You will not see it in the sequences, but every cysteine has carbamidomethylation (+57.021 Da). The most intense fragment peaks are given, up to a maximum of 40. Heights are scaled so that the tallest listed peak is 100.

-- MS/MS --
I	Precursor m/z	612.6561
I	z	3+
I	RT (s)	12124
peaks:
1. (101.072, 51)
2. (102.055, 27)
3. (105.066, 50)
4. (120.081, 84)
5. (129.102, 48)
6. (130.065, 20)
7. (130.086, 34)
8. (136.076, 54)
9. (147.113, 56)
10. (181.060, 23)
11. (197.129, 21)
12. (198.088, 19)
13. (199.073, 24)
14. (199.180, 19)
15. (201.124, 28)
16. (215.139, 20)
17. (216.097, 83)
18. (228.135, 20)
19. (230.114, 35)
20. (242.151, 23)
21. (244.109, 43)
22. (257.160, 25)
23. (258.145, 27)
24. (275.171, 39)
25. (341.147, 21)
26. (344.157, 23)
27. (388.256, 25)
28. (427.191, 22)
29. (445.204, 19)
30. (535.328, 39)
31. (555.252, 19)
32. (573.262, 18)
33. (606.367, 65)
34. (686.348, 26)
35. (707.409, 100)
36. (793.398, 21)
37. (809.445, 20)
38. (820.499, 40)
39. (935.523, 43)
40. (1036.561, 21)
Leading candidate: SQQTQLNTDLTAFLQK [confident, 99%]
Elemental formula: C79H130N22O28; Calculated mass: 1834.9425 Da; Intensity explained: 77%; Bonds covered: 14 of 15; Protein: RWD domain-containing protein 2B (RWDD2B, P57060); Protein's organism: Homo sapiens; Observed mass: 1834.946 Da; Order not shown by the fragments: S1-Q2
Marked peaks: 147.113: y1 | 275.171: y2 | 388.256: y3 | 535.328: y4 | 606.367: y5 | 707.409: y6 | 820.499: y7 | 935.523: y8 | 1036.561: y9 | 216.097: b2 | 344.157: b3 | 445.204: b4 | 573.262: b5 | 686.348: b6 | 129.102: y1-H2O | 130.086: y1-NH3 | 257.160: y2-H2O | 258.145: y2-NH3 | 198.088: b2-H2O | 199.073: b2-NH3 | 427.191: b4-H2O | 555.252: b5-H2O | 197.129: internal LT-H2O | 215.139: internal LT | 228.135: internal LN | 230.114: internal QT | 242.151: internal QL | 101.072: immonium Q | 120.081: immonium F

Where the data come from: Species: Homo sapiens. Conditions of this sample: material: cell line; strain: IOSE7576. Proteolytic enzyme: trypsin. Fragmentation | HCD.